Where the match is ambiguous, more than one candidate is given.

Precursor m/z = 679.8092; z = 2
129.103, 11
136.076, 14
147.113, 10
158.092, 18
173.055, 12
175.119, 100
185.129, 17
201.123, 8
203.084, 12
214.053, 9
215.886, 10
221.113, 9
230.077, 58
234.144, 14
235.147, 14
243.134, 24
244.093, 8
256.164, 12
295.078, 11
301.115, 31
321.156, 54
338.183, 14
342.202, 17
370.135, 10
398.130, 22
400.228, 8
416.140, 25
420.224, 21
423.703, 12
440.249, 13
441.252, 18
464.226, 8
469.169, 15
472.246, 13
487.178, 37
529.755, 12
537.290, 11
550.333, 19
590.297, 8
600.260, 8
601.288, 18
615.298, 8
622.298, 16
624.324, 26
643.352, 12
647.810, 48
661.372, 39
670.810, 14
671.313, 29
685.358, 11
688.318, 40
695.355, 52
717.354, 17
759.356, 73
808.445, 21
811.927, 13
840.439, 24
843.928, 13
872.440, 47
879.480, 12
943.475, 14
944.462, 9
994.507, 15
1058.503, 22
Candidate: DGGADALASHM(+15.99)AAR - very strong
Backbone bonds with an ion: 11 of 13
Precursor neutral mass: 1357.604 Da
Stretches of unproven order: M11-A13
Annotated peaks: 175.119 -> y1, 759.356 -> y7, 230.077 -> b3, 695.355 -> y7-CH4SO, 647.810 -> precursor-CH4SO++, 872.440 -> y8, 688.318 -> y6, 487.178 -> b6, 301.115 -> b4, 624.324 -> y6-CH4SO, 416.140 -> b5, 398.130 -> b5-H2O, 1058.503 -> y10, 808.445 -> y8-CH4SO, 158.092 -> y1-NH3, 601.288 -> y5, 185.129 -> int. AL, 622.298 -> y13++, 469.169 -> b6-H2O, 994.507 -> y10-CH4SO, 670.810 -> precursor-H2O++, 943.475 -> y9, 472.246 -> y9++, 529.755 -> y10++, 256.164 -> int. ALA, 879.480 -> y9-CH4SO, 173.055 -> b2, 537.290 -> y5-CH4SO, 590.297 -> y13-CH4SO++, 464.226 -> y4, 600.260 -> b7, 400.228 -> y4-CH4SO, 244.093 -> int. GAD

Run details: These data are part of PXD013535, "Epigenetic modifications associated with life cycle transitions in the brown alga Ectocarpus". Sample: Ectocarpus siliculosus. Sample details: strain: Ec32; material: histones from isolated nuclei; extract: acid-extracted histones, SDS-PAGE gel band, protease digest. Digestion: trypsin. Fragmentation: HCD; instrument: Q Exactive HF-X.